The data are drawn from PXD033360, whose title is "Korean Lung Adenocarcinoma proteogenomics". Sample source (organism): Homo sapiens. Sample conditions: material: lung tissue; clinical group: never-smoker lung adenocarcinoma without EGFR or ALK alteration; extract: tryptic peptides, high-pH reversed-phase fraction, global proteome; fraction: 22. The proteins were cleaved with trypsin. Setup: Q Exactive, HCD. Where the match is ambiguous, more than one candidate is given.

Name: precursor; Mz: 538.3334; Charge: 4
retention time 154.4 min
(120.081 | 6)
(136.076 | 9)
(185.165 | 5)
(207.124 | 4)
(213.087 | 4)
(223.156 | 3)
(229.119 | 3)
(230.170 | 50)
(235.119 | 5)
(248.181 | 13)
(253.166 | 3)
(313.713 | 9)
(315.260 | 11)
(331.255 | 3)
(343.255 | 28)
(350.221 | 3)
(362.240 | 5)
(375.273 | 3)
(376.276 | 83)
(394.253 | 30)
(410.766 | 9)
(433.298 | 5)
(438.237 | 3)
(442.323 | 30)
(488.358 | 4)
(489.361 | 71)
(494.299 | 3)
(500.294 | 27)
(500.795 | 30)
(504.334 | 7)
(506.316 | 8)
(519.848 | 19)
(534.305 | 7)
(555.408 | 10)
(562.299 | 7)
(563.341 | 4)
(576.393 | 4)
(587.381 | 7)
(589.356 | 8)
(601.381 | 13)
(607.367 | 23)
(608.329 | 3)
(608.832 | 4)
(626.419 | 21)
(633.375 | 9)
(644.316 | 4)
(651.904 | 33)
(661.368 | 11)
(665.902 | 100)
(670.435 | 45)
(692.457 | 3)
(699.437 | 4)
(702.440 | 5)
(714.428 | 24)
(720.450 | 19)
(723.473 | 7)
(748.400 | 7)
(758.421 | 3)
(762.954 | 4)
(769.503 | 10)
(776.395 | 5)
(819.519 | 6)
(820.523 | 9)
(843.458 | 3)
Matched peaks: 376.276 [y1 +K(+229.16)], 489.361 [y2 +I], 626.419 [y3 +H], 313.713 [y3²⁺], 723.473 [y4 +P], 362.240 [y4²⁺], 820.523 [y5 +P], 410.766 [y5²⁺], 494.299 [y10³⁺], 343.255 [b1 +(+229.16)-L], 442.323 [b2 +V], 555.408 [b3 +I], 670.435 [b4 +D], 769.503 [b5 +V], 519.848 [b7²⁺ +IR], 601.381 [b8²⁺ +Y], 665.902 [b9²⁺ +E], 714.428 [b10²⁺ +P], 762.954 [b11²⁺ +P], 315.260 [a1], 207.124 [internal-PH-CO], 229.119 [internal-ID], 235.119 [internal-PH], 562.299 [internal-IRYE], 136.076 [immonium Y], 230.170 [cleaved tag]
Proposed sequence: (+229.16)-LVIDVIRYEPPHIK(+229.16)
Conf.: 99%
PTMs: a TMT 6/10/11-plex tag on the N-terminus and a TMT 6/10/11-plex tag on K14
Calculated mass: 2149.3029 Da
Backbone bonds with an ion: 12 of 13
Species: Homo sapiens
Neutral mass: 2149.304 Da
Residues whose order the peaks leave open: I6-R7